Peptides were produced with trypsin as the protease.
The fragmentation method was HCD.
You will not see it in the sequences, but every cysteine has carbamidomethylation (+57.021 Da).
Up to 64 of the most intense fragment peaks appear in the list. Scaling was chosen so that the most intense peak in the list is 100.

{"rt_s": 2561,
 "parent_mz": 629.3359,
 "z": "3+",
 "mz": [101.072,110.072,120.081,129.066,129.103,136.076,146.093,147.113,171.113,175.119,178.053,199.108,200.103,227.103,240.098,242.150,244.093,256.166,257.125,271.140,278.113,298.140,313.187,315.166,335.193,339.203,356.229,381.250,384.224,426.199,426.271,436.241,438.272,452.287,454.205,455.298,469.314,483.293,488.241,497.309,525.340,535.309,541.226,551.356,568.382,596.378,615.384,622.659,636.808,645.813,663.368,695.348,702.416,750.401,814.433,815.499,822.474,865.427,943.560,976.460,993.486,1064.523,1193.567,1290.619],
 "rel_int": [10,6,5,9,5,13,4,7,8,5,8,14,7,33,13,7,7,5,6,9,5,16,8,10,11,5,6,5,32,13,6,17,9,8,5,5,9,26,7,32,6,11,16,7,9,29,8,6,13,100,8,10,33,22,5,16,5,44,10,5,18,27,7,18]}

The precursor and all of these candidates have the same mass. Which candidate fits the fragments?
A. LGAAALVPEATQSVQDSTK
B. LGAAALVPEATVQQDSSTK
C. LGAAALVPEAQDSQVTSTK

C.

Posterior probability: 99%
Peak labels:
- 101.072: imm Q
- 129.066: int(GA)
- 129.103: y1-H2O
- 147.113: y1
- 171.113: b2
- 199.108: int(PE-CO)
- 200.103: int(AQ)
- 227.103: int(PE)
- 242.150: b3
- 244.093: int(QD)
- 256.166: int(AAL)
- 271.140: int(GAAA)
- 298.140: int(PEA)
- 313.187: b4
- 315.166: int(SQV)
- 335.193: y3
- 356.229: a5
- 381.250: int(ALVP)
- 384.224: b5
- 426.199: int(PEAQ)
- 436.241: y4
- 469.314: a6
- 488.241: y9-H2O++
- 497.309: b6
- 535.309: y5
- 541.226: int(PEAQD)
- 568.382: a7
- 596.378: b7
- 636.808: y12-H2O++
- 645.813: y12++
- 663.368: y6
- 695.348: y13++
- 750.401: y7
- 822.474: b9
- 865.427: y8
- 976.460: y9-NH3
- 993.486: y9
- 1064.523: y10
- 1193.567: y11
- 1290.619: y12